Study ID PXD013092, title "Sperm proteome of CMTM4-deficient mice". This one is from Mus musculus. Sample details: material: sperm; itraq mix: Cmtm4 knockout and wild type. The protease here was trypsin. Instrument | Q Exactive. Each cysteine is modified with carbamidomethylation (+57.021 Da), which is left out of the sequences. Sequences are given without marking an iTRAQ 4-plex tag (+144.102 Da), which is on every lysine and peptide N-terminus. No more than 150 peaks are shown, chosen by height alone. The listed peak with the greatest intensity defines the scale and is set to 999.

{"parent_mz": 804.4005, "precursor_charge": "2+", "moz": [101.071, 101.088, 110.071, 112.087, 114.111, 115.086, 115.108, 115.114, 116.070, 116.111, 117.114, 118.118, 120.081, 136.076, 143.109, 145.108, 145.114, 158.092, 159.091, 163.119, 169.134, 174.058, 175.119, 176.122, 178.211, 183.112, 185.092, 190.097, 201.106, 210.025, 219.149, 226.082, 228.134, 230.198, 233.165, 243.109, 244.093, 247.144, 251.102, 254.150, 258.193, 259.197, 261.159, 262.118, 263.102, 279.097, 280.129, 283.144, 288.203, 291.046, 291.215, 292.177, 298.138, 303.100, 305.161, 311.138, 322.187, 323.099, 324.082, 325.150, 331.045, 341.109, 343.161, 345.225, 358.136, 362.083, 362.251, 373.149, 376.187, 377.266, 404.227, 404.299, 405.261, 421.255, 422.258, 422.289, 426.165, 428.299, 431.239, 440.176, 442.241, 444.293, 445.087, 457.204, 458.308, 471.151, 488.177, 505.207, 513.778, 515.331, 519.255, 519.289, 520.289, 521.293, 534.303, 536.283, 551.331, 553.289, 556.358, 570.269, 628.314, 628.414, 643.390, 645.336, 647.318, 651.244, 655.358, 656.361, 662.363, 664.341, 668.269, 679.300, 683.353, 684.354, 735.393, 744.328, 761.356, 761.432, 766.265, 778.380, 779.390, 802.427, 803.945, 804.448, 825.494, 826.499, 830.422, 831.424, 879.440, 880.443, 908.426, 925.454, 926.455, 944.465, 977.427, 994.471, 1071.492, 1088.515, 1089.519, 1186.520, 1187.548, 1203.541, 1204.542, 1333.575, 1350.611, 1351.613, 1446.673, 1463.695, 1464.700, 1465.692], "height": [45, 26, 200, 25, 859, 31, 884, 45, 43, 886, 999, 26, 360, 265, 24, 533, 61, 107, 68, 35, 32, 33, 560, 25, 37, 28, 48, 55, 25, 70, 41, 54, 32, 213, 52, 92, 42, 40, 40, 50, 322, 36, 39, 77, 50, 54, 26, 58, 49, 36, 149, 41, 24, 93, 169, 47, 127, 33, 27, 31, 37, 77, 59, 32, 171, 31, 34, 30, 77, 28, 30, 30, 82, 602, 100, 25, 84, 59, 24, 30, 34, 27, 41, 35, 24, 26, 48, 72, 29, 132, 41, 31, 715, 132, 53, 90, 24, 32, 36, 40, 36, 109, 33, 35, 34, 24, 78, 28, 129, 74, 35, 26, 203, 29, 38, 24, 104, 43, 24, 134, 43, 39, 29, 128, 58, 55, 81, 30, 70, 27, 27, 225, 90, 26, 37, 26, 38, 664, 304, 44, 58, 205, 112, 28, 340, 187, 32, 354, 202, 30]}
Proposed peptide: LFDYFNQDVFR (very strong)
Bonds covered: 10 of 10 | Protein's organism: Mus musculus | Observed mass: 1606.786 Da | Order taken from the database: none
Fragment annotation: 117.114 = tag reporter | 116.111 = tag reporter | 115.108 = tag reporter | 114.111 = tag reporter | 520.289 = b3 | 1088.515 = y8 | 421.255 = y3 | 175.119 = y1 | 145.108 = cleaved tag | 120.081 = imm F | 1350.611 = y10 | 258.193 = b1 | 1089.519 = y8 M+1 | 136.076 = imm Y | 925.454 = y7 | 230.198 = a1 | 1203.541 = y9 | 683.353 = b4 | 1351.613 = y10 M+1 | 358.136 = internal NQD | 305.161 = y2-17 | 778.380 = y6 | 521.293 = b3 M+1 | 322.187 = y2 | 1204.542 = y9 M+1 | 158.092 = y1-17 | 761.356 = y6-17 | 422.258 = y3 M+1 | 243.109 = internal NQ | 536.283 = y4 | 926.455 = y7 M+1 | 426.165 = internal FDY | 405.261 = b2 | 830.422 = b5 | 655.358 = a4 | 262.118 = internal FN | 664.341 = y5 | 505.207 = internal FNQD | 343.161 = internal QDV | 1187.548 = b8 | 283.144 = internal YF-28 | 279.097 = internal DY | 263.102 = internal FD | 311.138 = internal YF | 101.071 = imm Q | 115.114 = tag reporter | 1186.520 = y9-17 | 779.390 = y6 M+1 | 244.093 = internal QD | 219.149 = internal VF-28 | 519.255 = y4-17 | 251.102 = internal DY-28 | 247.144 = internal VF | 802.427 = a5 | 1071.492 = y8-17 | 259.197 = b1 M+1 | 457.204 = internal NQDV | 647.318 = y5-17 | 404.227 = y3-17 | 831.424 = b5 M+1 | 684.354 = b4 M+1 | 1333.575 = y10-17 | 377.266 = a2 | 656.361 = a4 M+1 | 908.426 = y7-17 | 118.118 = tag reporter M+1 | 944.465 = b6 | 176.122 = y1 M+1 | 112.087 = imm R-17